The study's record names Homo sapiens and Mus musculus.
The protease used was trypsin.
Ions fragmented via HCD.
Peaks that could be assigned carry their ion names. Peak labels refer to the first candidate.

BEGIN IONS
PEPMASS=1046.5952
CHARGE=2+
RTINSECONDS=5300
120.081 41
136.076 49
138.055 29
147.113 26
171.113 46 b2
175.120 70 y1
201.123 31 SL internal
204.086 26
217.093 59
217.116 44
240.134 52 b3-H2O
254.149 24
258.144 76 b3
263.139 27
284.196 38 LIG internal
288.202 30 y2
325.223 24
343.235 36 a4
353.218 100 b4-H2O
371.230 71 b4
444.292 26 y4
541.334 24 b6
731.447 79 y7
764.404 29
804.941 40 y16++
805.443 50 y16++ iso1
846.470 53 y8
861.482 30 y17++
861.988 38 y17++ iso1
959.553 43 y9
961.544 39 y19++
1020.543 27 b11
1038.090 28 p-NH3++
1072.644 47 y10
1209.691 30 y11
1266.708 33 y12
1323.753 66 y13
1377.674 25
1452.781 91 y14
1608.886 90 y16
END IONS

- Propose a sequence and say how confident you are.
  VASLIGVEGGHLIDSSLGVLR
Assignment confidence: 0.99

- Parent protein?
  Dipeptidase 1 (Dpep1, P31428, Mus musculus), residues 134 to 154.